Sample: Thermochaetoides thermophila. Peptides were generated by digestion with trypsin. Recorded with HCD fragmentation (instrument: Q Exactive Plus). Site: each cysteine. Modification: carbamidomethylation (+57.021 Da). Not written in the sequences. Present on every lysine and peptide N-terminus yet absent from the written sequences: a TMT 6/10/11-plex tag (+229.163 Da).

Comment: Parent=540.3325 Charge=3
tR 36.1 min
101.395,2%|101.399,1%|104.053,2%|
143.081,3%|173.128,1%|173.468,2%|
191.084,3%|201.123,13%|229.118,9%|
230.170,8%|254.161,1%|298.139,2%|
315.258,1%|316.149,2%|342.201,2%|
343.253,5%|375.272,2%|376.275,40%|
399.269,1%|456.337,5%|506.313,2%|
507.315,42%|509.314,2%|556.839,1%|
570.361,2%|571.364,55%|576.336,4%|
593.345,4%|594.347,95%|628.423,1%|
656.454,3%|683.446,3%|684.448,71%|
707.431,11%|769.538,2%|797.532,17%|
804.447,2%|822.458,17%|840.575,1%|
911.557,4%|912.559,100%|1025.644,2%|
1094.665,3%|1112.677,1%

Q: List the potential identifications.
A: LLDLLDISMK
Confidence: firm, 99%
Close rivals: none found

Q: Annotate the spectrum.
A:
ion	m/z
immonium M	104.053
int. IS-CO	173.128
int. IS	201.123
int. LD	229.118
cleaved tag	230.170
y(2)++	254.161
int. DIS-H2O	298.139
a(1)+	315.258
int. DIS	316.149
int. LDL	342.201
b(1)+	343.253
y(1)+	376.275
b(2)+	456.337
y(2)+	507.315
b(3)+	571.364
y(3)-H2O+	576.336
y(3)+	594.347
a(4)+	656.454
b(4)+	684.448
y(4)+	707.431
a(5)+	769.538
b(5)+	797.532
y(5)-H2O+	804.447
y(5)+	822.458
b(6)+	912.559
b(7)+	1025.644
b(8)-H2O+	1094.665
b(8)+	1112.677